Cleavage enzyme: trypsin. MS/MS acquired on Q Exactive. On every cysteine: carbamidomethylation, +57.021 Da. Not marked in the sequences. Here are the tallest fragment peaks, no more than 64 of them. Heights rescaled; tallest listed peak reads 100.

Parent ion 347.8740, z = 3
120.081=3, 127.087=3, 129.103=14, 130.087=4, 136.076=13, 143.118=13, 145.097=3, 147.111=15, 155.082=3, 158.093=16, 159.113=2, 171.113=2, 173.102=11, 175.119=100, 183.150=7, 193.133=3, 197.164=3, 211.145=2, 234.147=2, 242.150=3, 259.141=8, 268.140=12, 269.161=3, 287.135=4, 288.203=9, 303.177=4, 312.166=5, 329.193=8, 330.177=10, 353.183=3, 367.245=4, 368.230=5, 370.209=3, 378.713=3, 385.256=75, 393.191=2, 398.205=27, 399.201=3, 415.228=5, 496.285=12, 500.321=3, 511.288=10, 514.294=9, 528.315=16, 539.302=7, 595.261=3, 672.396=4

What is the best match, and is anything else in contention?
* KTANIEPLR, 0.99

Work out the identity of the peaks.
y1-NH3: 158.093
y1: 175.119
int PL-CO: 183.150
y3^2: 193.133
int PL: 211.145
int TAN: 287.135
y2: 288.203
y3-H2O: 367.245
y3-NH3: 368.230
y3: 385.256
b4-NH3: 398.205
b4: 415.228
y4-H2O: 496.285
a5: 500.321
b5-NH3: 511.288
y4: 514.294
b5: 528.315

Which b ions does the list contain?
b4 and b5.